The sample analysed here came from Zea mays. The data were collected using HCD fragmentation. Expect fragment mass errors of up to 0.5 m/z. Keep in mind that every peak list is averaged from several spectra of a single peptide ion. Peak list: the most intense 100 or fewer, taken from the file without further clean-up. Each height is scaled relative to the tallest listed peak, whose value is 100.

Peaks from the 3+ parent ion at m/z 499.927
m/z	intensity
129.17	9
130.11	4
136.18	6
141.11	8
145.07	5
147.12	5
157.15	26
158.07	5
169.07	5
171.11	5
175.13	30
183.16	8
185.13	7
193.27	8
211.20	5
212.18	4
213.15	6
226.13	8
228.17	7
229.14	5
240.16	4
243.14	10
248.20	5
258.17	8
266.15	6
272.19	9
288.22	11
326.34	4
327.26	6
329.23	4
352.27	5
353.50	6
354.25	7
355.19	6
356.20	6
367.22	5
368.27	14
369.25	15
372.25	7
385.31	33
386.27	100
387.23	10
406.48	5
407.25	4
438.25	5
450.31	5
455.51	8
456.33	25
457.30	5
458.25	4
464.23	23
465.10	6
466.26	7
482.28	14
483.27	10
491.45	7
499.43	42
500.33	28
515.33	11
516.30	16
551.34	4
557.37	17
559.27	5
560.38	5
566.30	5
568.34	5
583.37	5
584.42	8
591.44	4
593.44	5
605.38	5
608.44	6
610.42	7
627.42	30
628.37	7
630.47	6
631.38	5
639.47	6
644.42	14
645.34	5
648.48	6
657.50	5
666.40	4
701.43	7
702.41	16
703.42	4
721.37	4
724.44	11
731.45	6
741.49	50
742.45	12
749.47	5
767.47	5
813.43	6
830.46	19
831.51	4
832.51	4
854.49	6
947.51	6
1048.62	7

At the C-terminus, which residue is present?
R (arginine).

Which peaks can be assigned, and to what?
* 385.31 = y3+
* 627.42 = y6-NH3+
* 175.13 = y1+
* 157.15 = a2+ or y1-H2O+
* 456.33 = y4+
* 557.37 = y5+
* 368.27 = y3-NH3+
* 644.42 = y6+
* 288.22 = y2+
* 226.13 = b5++
* 584.42 = y11-H2O++
* 1048.62 = y10+
* 185.13 = b2+
* 628.37 = y6-NH3+ iso1
* 731.45 = y7+
* 854.49 = b9+
* 947.51 = y9+
* 645.34 = y6+ iso1
* 657.50 = y13++
* 457.30 = y4+ iso1
* 593.44 = y11++
* 450.31 = b5+
* 767.47 = b8+
* 832.51 = y8+
* 551.34 = b6+
* 666.40 = b7+

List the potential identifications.
ALGAHTDTSSTAPIR
Match probability: 99%